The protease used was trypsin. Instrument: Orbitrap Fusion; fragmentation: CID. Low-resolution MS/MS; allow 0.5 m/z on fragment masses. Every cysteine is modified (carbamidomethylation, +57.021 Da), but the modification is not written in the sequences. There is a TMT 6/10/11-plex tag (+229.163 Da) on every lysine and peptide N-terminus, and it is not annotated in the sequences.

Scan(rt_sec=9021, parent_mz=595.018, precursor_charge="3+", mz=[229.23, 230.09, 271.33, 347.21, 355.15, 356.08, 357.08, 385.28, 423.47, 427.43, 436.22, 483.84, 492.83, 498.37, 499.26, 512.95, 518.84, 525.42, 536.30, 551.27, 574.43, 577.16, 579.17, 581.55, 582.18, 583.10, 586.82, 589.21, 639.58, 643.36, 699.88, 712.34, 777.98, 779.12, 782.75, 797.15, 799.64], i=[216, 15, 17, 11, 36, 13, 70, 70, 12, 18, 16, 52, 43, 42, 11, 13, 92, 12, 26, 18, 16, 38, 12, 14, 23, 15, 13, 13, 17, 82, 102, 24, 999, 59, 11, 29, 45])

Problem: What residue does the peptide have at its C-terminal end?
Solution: Leucine or isoleucine, symbol L/I.

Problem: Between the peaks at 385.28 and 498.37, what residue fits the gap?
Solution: Observed difference: 113.09. Matching residue: leucine or isoleucine (L/I). Residue mass: 113.08.

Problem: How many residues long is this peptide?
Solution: Residues: 14.

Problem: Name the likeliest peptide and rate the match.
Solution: VPVNMTLSDVLRPL
Assignment confidence: high

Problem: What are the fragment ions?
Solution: 229.23 y2, 385.28 y3, 483.84 b7-H2O²⁺, 492.83 b7²⁺, 498.37 y4, 499.26 y4+i, 536.30 b8²⁺, 643.36 b10²⁺, 699.88 b11²⁺, 712.34 y6, 777.98 b12²⁺, 799.64 y7